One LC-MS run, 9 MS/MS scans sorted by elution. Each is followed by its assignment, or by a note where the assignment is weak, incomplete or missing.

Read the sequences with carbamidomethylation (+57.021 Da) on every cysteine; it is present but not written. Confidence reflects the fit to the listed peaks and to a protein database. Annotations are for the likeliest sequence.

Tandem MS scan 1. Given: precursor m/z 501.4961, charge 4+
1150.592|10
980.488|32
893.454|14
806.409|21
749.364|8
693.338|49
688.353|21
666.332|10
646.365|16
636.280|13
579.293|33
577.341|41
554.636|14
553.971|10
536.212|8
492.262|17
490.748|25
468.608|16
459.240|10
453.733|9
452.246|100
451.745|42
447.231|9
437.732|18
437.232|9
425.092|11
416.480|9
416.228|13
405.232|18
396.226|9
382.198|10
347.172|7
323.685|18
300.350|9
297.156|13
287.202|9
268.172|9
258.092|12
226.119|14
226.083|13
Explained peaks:
mz,ion
268.17,y2 +SR[Label:13C(6)]
405.23,y3 +H
492.26,y4 +S
579.29,y5 +S
693.34,y6 +N
347.17,y6(2+)
893.45,y8 +SL
447.23,y8(2+)
980.49,y9 +S
490.75,y9(2+)
1150.59,y11 +AV
688.35,y13(2+) +PQ
459.24,y13(3+)
554.64,y16(3+) +PGK[Label:2H(4)]
416.23,y16(4+)
287.20,PGK[Label:2H(4)] internal
297.16,PQA internal
396.23,PQAV internal
416.48,y16(4+)+i
Putative peptide: SSS[Phospho]PGK[Label:2H(4)]PQAVSSLNSSHSR[Label:13C(6)]
Confidence: 0.65
Runners-up: SS[Phospho]SPGK[Label:2H(4)]PQAVSSLNSSHSR[Label:13C(6)], 0.20; S[Phospho]SSPGK[Label:2H(4)]PQAVSSLNSSHSR[Label:13C(6)], 0.10
Localization is not certain.
Source protein: AF4/FMR2 family member 4 (AFF4, Q9UHB7); Precursor neutral mass: 2001.955 Da

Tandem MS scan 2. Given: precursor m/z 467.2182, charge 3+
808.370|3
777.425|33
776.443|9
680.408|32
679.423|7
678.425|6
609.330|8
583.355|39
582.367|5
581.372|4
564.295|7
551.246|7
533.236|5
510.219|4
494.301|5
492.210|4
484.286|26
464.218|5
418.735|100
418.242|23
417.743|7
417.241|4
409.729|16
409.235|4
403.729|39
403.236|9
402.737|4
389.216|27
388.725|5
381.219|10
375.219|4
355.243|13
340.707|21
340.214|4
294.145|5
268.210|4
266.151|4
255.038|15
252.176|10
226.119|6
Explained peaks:
mz,ion
252.18,y2 +AR[Label:13C(6)]
381.22,y3 +E
494.30,y4 +L
609.33,y5 +D
510.22,b8(2+)
564.30,b5-H3PO4
808.37,b7-H3PO4
Putative peptide: FR[Label:13C(6)]GS[Phospho]QEDLEAR[Label:13C(6)]
Confidence: 0.80
Runners-up: something unlisted, 0.20
Precursor neutral mass: 1398.633 Da

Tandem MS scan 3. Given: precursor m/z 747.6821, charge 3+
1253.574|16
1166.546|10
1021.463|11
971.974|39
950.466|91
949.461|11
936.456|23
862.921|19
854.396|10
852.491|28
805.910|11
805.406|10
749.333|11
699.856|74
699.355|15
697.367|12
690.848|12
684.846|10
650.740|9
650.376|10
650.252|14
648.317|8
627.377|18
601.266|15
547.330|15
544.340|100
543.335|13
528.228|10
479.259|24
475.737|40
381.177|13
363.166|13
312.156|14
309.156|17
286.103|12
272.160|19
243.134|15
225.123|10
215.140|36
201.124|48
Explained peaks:
mz,ion
479.26,y4
854.40,y14(2+)
201.12,b2 +SL
272.16,b3 +A
697.37,y12-H3PO4(2+)
805.41,y14-H3PO4(2+)
862.92,y15-H3PO4(2+)
936.46,y16-H3PO4(2+)
971.97,y17-H3PO4(2+)
805.91,y14-H3PO4(2+)+i
Putative peptide: SLAFDSEHS[Phospho]ADEK[Label:2H(4)]EK[Label:2H(4)]PCAK[Label:2H(4)]
Confidence: 0.85
Runners-up: something unlisted, 0.15
Matched intensity: 24%; Source protein: Histone-lysine N-methyltransferase, H3 lysine-36 specific (NSD1, Q96L73); Precursor neutral mass: 2240.024 Da

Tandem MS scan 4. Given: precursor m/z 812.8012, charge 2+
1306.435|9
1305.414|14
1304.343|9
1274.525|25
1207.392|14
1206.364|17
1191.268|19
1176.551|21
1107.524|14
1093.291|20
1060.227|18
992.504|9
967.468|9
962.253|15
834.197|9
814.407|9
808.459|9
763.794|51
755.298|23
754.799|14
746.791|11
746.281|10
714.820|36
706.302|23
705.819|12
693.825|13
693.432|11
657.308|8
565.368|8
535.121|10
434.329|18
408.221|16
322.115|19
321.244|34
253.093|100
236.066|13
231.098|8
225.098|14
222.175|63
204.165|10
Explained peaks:
mz,ion
222.18,y2 +AK[Label:2H(4)]
321.24,y3 +V
434.33,y4 +L
565.37,y5 +M
693.43,y6 +Q
808.46,y7 +D
755.30,y12(2+)
253.09,b2 +DH
535.12,b4 +S[Phospho]D
1060.23,b8
1191.27,b9 +M
1304.34,b10 +L
204.17,y2-H2O
992.50,y9-H3PO4
1107.52,y10-H3PO4
1274.53,y11-H3PO4
706.30,y12-H3PO4(2+)
746.28,y12-H2O(2+)
322.12,b3-H3PO4
834.20,b7-H3PO4
962.25,b8-H3PO4
1093.29,b9-H3PO4
1206.36,b10-H3PO4
225.10,a2
Putative peptide: DHS[Phospho]DS[Phospho]DDQMLVAK[Label:2H(4)]
Confidence: 0.99
Matched intensity: 66%; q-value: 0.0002; Source protein: G patch domain-containing protein 2 (GPATCH2, Q9NW75); Precursor neutral mass: 1623.588 Da

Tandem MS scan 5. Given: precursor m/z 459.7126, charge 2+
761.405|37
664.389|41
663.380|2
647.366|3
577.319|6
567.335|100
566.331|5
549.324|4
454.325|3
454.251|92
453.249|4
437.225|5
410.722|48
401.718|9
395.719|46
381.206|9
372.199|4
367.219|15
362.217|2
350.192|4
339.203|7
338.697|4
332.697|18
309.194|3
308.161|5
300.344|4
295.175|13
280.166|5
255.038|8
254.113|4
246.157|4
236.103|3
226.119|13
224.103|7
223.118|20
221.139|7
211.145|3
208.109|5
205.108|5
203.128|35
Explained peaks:
mz,ion
367.22,y2 +WR[Label:13C(6)]
454.25,y3 +S
567.34,y4 +L
664.39,y5 +P
332.70,y5(2+)
255.04,b2 +SS[Phospho]
350.19,y2-NH3
437.23,y3-NH3
549.32,y4-H2O
647.37,y5-NH3
254.11,b3-H3PO4
410.72,precursor-H3PO4(2+)
211.15,PL internal
Putative peptide: SS[Phospho]PLSWR[Label:13C(6)]
Confidence: 0.80
Runners-up: S[Phospho]SPLSWR[Label:13C(6)], 0.20
Localization is not certain.
Source protein: Neuron navigator 1 (NAV1, Q8NEY1); Precursor neutral mass: 917.411 Da

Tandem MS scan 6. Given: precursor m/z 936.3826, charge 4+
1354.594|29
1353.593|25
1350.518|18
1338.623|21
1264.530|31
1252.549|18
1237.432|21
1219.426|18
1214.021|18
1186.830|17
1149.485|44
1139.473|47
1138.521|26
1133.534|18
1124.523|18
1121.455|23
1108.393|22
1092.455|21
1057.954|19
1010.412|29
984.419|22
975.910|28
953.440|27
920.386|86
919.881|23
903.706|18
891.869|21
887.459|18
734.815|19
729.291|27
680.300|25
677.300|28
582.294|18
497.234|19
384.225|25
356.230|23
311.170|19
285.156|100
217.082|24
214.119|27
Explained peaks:
mz,ion
311.17,y2 +CK[Label:2H(4)]
497.23,y4 +GE
1124.52,y9
1353.59,y12 +GGD
677.30,y12(2+)
734.82,y13(2+) +D
891.87,y16(2+) +GQE
920.39,y17(2+) +G
984.42,y18(2+) +Q
1057.95,y19(2+) +F
285.16,b3 +AVN
384.23,b4 +V
975.91,y18-NH3(2+)
1092.46,y20-H3PO4(2+)
1149.49,y21-H3PO4(2+)
1264.53,y23-H3PO4(2+)
582.29,b6-H2O
356.23,a4
214.12,VN internal
217.08,SE internal
1354.59,y12+i
Putative peptide: AVNVSEESDWTENS[Phospho]FQGGQEDGGDDK[Label:2H(4)]ENHGECK[Label:2H(4)]
Confidence: 0.80
Runners-up: AVNVSEESDWT[Phospho]ENSFQGGQEDGGDDK[Label:2H(4)]ENHGECK[Label:2H(4)], 0.05; something unlisted, 0.15
Localization is not certain.
Source protein: Protein phosphatase 1E (PPM1E, Q8WY54); Precursor neutral mass: 3741.501 Da

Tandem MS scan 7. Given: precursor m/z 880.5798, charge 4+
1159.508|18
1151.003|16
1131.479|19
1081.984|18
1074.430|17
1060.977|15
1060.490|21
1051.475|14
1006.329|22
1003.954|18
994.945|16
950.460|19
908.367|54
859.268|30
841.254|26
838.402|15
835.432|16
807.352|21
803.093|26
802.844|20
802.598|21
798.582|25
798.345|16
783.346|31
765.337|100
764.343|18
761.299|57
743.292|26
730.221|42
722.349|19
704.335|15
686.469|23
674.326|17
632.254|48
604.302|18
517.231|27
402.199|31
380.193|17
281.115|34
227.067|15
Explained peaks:
mz,ion
730.22,y6
859.27,y7 +E
1006.33,y8 +F
380.19,b3 +ELH
722.35,b6 +ENV
835.43,b7 +L
950.46,b8 +D
604.30,b10(2+) +KE
402.20,y4-H3PO4
517.23,y5-H3PO4
632.25,y6-H3PO4
761.30,y7-H3PO4
841.25,y7-H2O
908.37,y8-H3PO4
704.34,b6-H2O
838.40,b14-NH3(2+)
1060.49,b18-H3PO4(2+)
Putative peptide: ELHENVLDKELEENDS[Phospho]ENS[Phospho]EFEDDGS[Phospho]EK
Confidence: 0.75
Runners-up: something unlisted, 0.25
Precursor neutral mass: 3518.290 Da

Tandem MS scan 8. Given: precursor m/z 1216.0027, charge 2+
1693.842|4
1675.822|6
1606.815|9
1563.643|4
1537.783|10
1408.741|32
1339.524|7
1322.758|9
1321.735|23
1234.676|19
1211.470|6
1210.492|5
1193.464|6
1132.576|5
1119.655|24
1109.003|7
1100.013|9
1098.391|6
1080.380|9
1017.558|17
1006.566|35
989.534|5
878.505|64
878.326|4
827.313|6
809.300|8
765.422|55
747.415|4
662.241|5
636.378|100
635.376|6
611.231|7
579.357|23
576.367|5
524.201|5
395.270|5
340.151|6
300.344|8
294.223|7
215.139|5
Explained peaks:
mz,ion
294.22,y2 +LR[Label:13C(6)]
395.27,y3 +T
579.36,y5 +PS
636.38,y6 +G
765.42,y7 +E
878.51,y8 +L
1006.57,y9 +Q
1119.66,y10 +L
1234.68,y11 +D
1408.74,y13 +SS
1537.78,y14 +E
747.42,y7-H2O
989.53,y9-NH3
1606.82,y15-H3PO4
1693.84,y16-H3PO4
340.15,b3-H2O
215.14,a2
Putative peptide: ELDDS[Phospho]SS[Phospho]ESSDLQLEGPSTLR[Label:13C(6)]
Confidence: 0.60
Runners-up: ELDDS[Phospho]S[Phospho]SESSDLQLEGPSTLR[Label:13C(6)], 0.30; ELDDSS[Phospho]S[Phospho]ESSDLQLEGPSTLR[Label:13C(6)], 0.10
Localization is not certain.
Source protein: Protein PML (PML, P29590); Precursor neutral mass: 2429.991 Da

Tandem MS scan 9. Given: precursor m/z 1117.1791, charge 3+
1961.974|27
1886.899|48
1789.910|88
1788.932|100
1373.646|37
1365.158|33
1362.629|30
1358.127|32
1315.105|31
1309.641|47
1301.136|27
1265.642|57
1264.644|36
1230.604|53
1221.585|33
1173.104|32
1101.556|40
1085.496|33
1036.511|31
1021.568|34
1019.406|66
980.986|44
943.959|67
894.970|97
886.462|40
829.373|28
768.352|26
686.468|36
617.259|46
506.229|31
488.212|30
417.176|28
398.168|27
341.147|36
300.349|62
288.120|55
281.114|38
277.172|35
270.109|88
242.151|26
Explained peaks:
mz,ion
1362.63,y11
1886.90,y16
943.96,y16(2+)
1221.59,y22(2+)
1358.13,y25(2+) +SAD
288.12,b3 +GTE
506.23,b5 +FA
1021.57,y8-H3PO4
1101.56,y8-H2O
1264.64,y11-H3PO4
1788.93,y16-H3PO4
894.97,y16-H3PO4(2+)
980.99,y18-H3PO4(2+)
1085.50,y19-NH3(2+)
1265.64,y24-H3PO4(2+)
1373.65,y26-H3PO4(2+)
270.11,b3-H2O
417.18,b4-H2O
488.21,b5-H2O
617.26,b6-H2O
242.15,LQ internal
341.15,GDPA internal
398.17,QGDP internal
Putative peptide: GTEFAESADAALQGDPALQDAGDSS[Phospho]R[Label:13C(6)]K[Label:2H(4)]EYFI
Confidence: 0.45
Runners-up: GTEFAESADAALQGDPALQDAGDS[Phospho]SR[Label:13C(6)]K[Label:2H(4)]EYFI, 0.45
Localization is not certain.
Source protein: Glycophorin-C (GYPC, P04921); Precursor neutral mass: 3348.515 Da

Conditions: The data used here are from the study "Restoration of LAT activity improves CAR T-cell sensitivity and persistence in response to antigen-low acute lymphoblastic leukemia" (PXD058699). Source species: Homo sapiens. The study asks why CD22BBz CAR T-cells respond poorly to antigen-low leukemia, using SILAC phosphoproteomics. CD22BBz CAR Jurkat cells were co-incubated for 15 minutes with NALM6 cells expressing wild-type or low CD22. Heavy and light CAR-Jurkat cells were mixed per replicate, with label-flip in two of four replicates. Sample details: strain: Jurkat (CD22BBz CAR clone) co-incubated with NALM6; material: cells; time: 15 min co-incubation; extract: phosphopeptides (TiO2 and Fe-NTA enrichment); fraction: high pH fraction 6. Cleaved with trypsin. MS2 spectra: HCD, acquired on Q Exactive HF-X.